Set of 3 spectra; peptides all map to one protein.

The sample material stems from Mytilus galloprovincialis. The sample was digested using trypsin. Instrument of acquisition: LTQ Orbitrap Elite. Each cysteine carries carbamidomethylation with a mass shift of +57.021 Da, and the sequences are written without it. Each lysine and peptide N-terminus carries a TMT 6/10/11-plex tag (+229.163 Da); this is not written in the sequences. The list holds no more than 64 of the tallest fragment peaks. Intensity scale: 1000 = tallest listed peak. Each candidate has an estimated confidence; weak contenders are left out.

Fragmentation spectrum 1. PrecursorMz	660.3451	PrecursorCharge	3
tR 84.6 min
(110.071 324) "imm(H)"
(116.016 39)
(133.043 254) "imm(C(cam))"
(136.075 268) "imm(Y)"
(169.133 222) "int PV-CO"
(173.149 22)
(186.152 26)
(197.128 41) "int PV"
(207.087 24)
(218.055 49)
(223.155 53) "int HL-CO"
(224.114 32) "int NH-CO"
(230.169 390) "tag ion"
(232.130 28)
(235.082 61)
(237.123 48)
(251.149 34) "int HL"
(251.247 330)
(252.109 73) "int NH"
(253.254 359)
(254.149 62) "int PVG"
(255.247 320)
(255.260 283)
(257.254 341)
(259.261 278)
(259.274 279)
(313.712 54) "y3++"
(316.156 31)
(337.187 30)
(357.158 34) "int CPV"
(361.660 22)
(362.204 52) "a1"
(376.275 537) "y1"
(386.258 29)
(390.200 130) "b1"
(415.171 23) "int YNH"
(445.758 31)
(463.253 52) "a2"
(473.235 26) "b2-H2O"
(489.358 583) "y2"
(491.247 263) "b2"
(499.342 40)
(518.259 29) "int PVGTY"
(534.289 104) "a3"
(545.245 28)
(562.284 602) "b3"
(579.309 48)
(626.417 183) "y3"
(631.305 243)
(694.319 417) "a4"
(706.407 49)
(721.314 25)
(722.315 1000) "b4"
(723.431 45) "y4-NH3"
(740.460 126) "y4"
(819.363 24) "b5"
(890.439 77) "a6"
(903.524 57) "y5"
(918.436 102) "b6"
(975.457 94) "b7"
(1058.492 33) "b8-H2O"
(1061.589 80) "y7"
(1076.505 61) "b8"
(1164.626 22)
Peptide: CTACPVGTYNHLK
Certainty: confident

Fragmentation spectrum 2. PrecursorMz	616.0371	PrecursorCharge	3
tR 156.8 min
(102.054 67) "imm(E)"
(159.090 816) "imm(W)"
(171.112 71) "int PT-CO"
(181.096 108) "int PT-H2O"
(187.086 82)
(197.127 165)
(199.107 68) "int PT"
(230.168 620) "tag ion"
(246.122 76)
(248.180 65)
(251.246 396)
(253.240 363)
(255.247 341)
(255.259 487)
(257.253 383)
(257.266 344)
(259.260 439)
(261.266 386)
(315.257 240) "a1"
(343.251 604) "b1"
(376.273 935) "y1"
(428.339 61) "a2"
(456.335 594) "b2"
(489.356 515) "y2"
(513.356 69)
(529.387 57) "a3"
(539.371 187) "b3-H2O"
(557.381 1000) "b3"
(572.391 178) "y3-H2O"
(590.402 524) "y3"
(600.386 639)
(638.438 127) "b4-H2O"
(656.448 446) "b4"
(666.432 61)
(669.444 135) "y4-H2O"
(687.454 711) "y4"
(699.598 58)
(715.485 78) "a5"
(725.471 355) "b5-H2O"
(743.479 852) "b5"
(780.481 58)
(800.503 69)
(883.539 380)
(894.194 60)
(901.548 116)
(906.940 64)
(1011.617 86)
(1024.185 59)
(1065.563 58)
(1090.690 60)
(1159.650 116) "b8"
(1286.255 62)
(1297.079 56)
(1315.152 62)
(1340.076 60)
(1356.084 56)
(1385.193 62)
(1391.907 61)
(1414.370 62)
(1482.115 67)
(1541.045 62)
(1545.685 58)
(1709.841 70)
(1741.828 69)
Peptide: LITVSWTEPTIK
Certainty: confident

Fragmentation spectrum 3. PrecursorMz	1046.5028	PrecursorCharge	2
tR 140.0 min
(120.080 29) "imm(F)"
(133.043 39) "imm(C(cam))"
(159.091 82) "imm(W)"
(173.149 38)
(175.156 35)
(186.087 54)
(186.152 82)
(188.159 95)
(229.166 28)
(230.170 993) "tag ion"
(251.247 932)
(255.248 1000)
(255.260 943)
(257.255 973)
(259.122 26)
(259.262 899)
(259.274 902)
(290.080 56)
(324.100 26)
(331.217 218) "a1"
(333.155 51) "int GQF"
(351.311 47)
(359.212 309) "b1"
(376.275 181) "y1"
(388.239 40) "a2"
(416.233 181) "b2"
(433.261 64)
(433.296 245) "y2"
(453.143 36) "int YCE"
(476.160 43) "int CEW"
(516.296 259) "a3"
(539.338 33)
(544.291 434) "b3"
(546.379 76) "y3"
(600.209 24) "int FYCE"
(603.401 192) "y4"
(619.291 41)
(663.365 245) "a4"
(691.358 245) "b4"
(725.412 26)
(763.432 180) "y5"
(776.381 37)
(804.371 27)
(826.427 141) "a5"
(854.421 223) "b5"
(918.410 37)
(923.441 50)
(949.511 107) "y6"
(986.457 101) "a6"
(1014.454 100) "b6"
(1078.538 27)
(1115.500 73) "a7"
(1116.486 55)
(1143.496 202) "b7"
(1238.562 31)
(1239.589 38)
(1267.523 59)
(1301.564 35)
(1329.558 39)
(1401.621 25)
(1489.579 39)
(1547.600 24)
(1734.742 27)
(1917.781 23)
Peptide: EGQFYCEWCGLGK
Certainty: confident

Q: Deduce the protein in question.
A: Uncharacterized protein (MGAL_10B058600, A0A8B6F3H4).